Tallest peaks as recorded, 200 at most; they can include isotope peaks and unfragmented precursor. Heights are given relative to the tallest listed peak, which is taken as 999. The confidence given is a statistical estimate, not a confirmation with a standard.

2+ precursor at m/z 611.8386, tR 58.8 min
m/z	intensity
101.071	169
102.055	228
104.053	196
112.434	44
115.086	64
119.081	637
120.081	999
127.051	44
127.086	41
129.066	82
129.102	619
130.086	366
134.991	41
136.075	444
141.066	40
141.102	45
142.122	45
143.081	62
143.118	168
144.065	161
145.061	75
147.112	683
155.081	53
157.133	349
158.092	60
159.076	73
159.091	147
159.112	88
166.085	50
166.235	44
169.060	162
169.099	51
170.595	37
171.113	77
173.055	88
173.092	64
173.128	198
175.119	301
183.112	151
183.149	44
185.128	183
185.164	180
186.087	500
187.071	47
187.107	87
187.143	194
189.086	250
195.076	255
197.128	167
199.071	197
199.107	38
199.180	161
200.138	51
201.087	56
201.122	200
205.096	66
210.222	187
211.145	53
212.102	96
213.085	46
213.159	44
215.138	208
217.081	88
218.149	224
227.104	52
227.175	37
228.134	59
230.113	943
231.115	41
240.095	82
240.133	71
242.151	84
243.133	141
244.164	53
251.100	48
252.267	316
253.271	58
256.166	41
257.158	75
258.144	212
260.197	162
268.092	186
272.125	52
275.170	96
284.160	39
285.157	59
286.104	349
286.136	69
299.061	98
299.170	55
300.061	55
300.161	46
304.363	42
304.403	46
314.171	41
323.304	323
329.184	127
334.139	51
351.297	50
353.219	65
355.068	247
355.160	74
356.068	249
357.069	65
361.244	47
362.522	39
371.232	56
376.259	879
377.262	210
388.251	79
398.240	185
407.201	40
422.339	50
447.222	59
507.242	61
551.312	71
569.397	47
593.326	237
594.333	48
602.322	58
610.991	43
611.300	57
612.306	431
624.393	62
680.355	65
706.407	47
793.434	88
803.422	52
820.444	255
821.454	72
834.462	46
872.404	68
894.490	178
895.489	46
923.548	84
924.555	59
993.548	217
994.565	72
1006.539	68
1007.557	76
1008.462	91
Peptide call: TQVTIEYLQK - 99%
PTMs: none
Explained intensity: 25%
Bond coverage: 8 of 9
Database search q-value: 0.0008
Residues the ladder does not order: T1-Q2
Ion assignments: 147.112 y(1), 275.170 y(2), 388.251 y(3), 551.312 y(4), 680.355 y(5), 793.434 y(6), 894.490 y(7), 993.548 y(8), 230.113 b(2), 329.184 b(3), 129.102 y(1)-18, 130.086 y(1)-17, 257.158 y(2)-18, 258.144 y(2)-17, 371.232 y(3)-17, 212.102 b(2)-18, 213.085 b(2)-17, 507.242 internal TIEY, 101.071 Imm-Q, 102.055 Imm-E, 136.075 Imm-Y, 231.115 b(2) iso1, 895.489 y(7) iso1

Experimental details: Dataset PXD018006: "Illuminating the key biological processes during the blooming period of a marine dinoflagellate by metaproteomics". The sample is from Prorocentrum donghaiense. Experimental condition: material: cells (field phytoplankton); setting: coastal sea, dinoflagellate bloom area; extract: tryptic peptides, high-pH reversed-phase fraction. Proteins were proteolysed with trypsin. Acquisition details: instrument Q Exactive HF, fragmentation HCD.